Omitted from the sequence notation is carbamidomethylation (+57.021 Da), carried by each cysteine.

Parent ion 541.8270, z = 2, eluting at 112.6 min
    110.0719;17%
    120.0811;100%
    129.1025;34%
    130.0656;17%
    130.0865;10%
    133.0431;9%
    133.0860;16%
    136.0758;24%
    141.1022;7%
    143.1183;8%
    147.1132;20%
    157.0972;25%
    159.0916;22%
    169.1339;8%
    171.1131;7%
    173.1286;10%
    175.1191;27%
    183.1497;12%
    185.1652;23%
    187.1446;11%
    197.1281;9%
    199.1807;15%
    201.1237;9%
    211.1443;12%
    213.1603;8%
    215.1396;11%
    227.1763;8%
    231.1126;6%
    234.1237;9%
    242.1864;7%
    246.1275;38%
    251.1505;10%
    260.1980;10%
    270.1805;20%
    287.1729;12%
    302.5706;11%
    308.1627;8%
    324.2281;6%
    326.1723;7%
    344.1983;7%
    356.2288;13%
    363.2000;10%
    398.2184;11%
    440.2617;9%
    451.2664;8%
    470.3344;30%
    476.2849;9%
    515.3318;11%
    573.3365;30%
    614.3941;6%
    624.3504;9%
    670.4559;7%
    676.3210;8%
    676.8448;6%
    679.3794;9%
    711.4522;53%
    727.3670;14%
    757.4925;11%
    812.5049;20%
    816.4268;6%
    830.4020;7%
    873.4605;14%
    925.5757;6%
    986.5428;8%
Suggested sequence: [Gln->pyro-Glu]-QTLSSIPLLK
Chance of being right: 0.90
Modified residues: cyclisation to pyroglutamate on the N-terminus
Elemental formula: C50H87N11O15
Calculated monoisotopic mass: 1081.6383 Da
Error: +1.0 ppm
Matched intensity: 15%
Cleavages seen: 5 of 9
From protein: Ubiquitin-fold modifier-conjugating enzyme 1 (GEV33_014357, A0A8J6GYG4)
Protein positions: 8-17
Species: Tenebrio molitor
Explained peaks:
y1-18: 129.1025
y4: 470.3344
y1: 147.1132
y7: 757.4925
y2: 260.1980
y1-17: 130.0865
b3-18: 308.1627
y6: 670.4559
b3: 326.1723
y2-18: 242.1864

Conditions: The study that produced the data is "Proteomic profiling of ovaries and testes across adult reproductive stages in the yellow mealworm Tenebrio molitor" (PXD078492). organism=Tenebrio molitor. Sample conditions: material: ovary; time: 1 days post-eclosion. The peptides result from digestion with trypsin. The fragmentation method was HCD, and the measurements were made on Q Exactive HF.